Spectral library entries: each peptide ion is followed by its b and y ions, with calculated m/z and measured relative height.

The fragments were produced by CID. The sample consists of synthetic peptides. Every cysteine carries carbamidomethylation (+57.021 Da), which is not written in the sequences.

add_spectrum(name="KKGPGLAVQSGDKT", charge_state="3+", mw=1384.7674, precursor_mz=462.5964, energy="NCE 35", peak_mz=[248.160,254.124,257.197,291.192,314.219,318.153,326.711,363.187,367.688,376.245,403.206,411.271,420.209,440.274,468.293,483.790,507.241,512.301,536.785,565.296,569.814,581.377,629.344,633.862,635.299,652.414,734.368,751.482,805.405,879.541], h=[6.0,3.0,5.0,12.0,2.0,22.0,21.0,3.0,27.0,60.0,6.0,6.0,29.0,47.0,3.0,16.0,87.0,4.0,3.0,6.0,42.0,31.0,9.0,100.0,81.0,29.0,25.0,19.0,7.0,2.0], label=["y2+","y5++","b2+","b6++","b3+","y6++","b7++","y3+","y7++","b8++","y8++","b4+","y4+","b9++","b5+","b10++","y5+","b11++","y11++","y12++","b12++","b6+","y13++","b13++","y6+","b7+","y7+","b8+","y8+","b9+"])

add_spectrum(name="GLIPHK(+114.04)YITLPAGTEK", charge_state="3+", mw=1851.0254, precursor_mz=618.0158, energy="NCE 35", peak_mz=[276.155,284.197,301.661,358.203,377.203,381.250,408.727,434.225,462.259,465.269,505.262,518.309,518.801,546.800,569.324,602.314,625.866,667.869,674.393,709.911,715.398,736.399,738.422,760.446,784.925,816.446,841.467,853.467,898.009,923.510,929.530,1036.594,1137.641,1250.726], h=[2.0,12.0,9.0,4.0,1.0,2.0,2.0,9.0,7.0,3.0,11.0,3.0,52.0,3.0,19.0,100.0,8.0,5.0,4.0,5.0,19.0,5.0,4.0,2.0,78.0,43.0,26.0,4.0,1.0,5.0,6.0,5.0,2.0,3.0], label=["y2+","b3+","y6++","y7++","y3+","b4+","y8++","y4+","b7++","y9++","y5+","b5+","b8++","y10++","b9++","y6+","b10++","y11++","b11++","b12++","y7+","y12++","b13++","b6+","y13++","y8+","y14++","b15++","y15++","b7+","y9+","b8+","b9+","b10+"])

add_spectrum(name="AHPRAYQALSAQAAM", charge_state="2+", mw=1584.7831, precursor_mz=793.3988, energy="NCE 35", peak_mz=[420.191,448.230,491.228,504.772,533.294,548.288,578.260,583.807,647.836,683.355,689.351,691.344,696.358,718.873,757.880,762.381,824.416,890.440,895.453,1008.537,1095.569,1166.607,1294.665,1377.694], h=[2.0,1.0,2.0,3.0,2.0,4.0,3.0,3.0,33.0,82.0,15.0,2.0,6.0,100.0,3.0,19.0,6.0,1.0,4.0,23.0,5.0,10.0,2.0,13.0], label=["y4+","b8++","y5+","b9++","b5+","b10++","y6+","b11++","b12++","b13++","y13++","y7+","b6+","b14++","y14++","y8+","b7+","y9+","b8+","b9+","b10+","b11+","b12+","y13+"])